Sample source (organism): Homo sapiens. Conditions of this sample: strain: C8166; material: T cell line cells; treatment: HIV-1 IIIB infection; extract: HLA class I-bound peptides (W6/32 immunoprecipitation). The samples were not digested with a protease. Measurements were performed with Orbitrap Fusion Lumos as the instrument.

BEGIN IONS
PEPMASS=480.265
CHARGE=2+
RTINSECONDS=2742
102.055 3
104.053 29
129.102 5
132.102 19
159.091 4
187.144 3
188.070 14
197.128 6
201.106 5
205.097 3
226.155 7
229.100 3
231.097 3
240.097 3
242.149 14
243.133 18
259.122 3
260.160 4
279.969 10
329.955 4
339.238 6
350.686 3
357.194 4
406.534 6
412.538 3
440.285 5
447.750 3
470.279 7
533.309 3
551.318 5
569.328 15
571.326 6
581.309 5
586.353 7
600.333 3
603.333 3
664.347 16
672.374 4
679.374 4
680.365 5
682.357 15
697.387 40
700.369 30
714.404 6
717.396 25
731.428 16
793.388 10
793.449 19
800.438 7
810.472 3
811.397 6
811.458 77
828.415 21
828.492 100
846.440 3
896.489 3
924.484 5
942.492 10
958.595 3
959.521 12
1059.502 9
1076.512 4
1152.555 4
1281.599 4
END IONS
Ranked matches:
* MPKLTEQL	secure, 99%
Molecular formula: C42H74N10O13S; Calculated monoisotopic mass: 958.5158 Da; Organism: Homo sapiens; Neutral mass: 958.515 Da; Residues the ladder does not order: M1-P2
Peaks accounted for:
- y1, 132.102
- y2, 260.160
- y5, 603.333
- y6, 731.428
- b2, 229.100
- b3, 357.194
- b4, 470.279
- b5, 571.326
- b6, 700.369
- b6++, 350.686
- y2-H2O, 242.149
- y2-NH3, 243.133
- y6-NH3, 714.404
- y7-H2O, 810.472
- y7-NH3, 811.458
- b6-H2O, 682.357
- b7-NH3, 811.397
- a2, 201.106
- a6, 672.374
- p, 959.521
- int PK, 226.155
- int TE, 231.097
- int PKL, 339.238
- int PKLT, 440.285
- int PKLTE, 569.328
- int PKLTEQ, 697.387
- imm(E), 102.055
- imm(M), 104.053